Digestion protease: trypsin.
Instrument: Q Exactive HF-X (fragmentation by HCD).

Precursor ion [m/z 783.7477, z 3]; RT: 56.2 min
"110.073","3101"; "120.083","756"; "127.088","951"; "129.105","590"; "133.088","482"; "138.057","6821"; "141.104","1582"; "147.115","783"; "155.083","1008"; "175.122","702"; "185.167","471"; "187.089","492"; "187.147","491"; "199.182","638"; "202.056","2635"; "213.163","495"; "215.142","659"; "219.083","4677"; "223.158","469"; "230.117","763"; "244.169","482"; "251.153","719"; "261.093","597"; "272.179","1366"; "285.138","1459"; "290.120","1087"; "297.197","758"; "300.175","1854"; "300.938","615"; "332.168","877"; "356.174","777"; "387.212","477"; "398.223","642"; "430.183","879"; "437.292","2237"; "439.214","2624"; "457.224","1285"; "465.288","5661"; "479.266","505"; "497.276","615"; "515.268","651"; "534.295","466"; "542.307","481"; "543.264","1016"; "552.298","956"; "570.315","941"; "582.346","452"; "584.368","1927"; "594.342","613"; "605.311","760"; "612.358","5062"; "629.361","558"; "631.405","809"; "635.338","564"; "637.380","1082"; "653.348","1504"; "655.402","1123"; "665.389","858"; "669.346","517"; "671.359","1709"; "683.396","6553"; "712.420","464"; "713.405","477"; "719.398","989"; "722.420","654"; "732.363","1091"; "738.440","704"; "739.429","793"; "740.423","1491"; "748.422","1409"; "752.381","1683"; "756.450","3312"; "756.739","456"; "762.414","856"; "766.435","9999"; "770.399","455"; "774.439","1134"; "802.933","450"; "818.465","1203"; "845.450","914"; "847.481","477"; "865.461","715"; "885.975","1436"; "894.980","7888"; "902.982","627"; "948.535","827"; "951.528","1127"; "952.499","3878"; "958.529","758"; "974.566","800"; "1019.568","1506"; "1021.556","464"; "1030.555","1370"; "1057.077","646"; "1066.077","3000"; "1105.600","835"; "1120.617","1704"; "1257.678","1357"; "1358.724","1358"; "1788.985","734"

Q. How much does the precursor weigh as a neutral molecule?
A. In daltons, 2348.221, from (m/z − 1.00728) × 3.

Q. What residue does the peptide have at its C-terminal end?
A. Residue: arginine (R).

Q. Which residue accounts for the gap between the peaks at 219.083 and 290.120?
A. Here the gap is 71.037, a match for alanine (A) with its residue mass of 71.037.

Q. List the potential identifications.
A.
#1 AM[Oxidation]AGTIPSFVTHTATTDVLIMR [0.99]

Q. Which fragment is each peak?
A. immonium H (110.073), immonium F (120.083), b(2)-CH4SO (155.083), y(1) (175.122), b(2) (219.083), int AGT (230.117), b(3) (290.120), int PSF (332.168), b(5)-H2O (430.183), b(6)-CH4SO (497.276), b(6)-H2O (543.264), y(10)-NH3²⁺ (552.298), y(5) (631.405), int PSFVTH (669.346), y(12)-NH3²⁺ (671.359), precursor-CH4SO³⁺ (762.414), y(14)²⁺ (802.933), y(7) (847.481), y(16)-H2O²⁺ (885.975), y(16)²⁺ (894.980), y(8) (948.535), y(17)²⁺ (951.528), y(9) (1019.568), y(19)-H2O²⁺ (1021.556), y(19)²⁺ (1030.555), y(20)-H2O²⁺ (1057.077), y(20)²⁺ (1066.077), y(10) (1120.617), y(11) (1257.678), y(12) (1358.724)

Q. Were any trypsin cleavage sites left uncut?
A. No, none.

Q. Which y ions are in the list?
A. y1, y5, y7, y8, y9, y10, y11, y12, y14, y16, y17, y19 and y20.